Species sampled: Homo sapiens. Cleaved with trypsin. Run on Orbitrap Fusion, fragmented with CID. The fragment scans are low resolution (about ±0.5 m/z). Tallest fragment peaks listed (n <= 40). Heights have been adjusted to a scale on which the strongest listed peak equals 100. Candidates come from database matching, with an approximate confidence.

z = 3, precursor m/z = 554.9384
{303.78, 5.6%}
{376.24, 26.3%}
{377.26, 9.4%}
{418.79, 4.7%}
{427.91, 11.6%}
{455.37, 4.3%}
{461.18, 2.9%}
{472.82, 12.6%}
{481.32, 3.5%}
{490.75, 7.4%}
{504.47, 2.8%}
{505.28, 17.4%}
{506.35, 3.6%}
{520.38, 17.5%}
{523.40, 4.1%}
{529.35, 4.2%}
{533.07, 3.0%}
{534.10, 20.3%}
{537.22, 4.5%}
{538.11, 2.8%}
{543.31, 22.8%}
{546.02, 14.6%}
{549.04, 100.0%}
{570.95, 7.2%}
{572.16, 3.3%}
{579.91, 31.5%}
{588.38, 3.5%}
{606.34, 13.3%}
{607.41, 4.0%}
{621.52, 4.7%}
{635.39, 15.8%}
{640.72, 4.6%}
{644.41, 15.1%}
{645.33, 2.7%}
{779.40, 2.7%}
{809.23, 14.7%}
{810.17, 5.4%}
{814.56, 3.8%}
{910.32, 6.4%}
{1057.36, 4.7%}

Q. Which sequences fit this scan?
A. WC(cam)EYGLTFTEK(tmt)
ID confidence: secure

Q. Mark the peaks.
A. 303.78 [y3++], 376.24 [y1], 377.26 [y1 isotope], 418.79 [y5-H2O++], 427.91 [y5++], 505.28 [y2], 506.35 [y2 isotope], 520.38 [b8-H2O++], 529.35 [b8++], 549.04 [precursor-H2O+++], 579.91 [b9++], 588.38 [y3-H2O], 606.34 [y3], 607.41 [y3 isotope], 635.39 [b10-H2O++], 644.41 [b10++], 809.23 [b6], 810.17 [b6 isotope], 910.32 [b7], 1057.36 [b8]

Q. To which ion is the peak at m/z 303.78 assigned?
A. The peak at m/z 303.78 comes from y3++, that is, the last 3 residues (TEK), charge 2+.

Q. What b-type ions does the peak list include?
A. b6, b7, b8, b9 and b10.

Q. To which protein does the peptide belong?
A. Non-selective voltage-gated ion channel VDAC2 (VDAC2, P45880), residues 75 to 85.

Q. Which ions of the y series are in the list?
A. y1, y2, y3 and y5.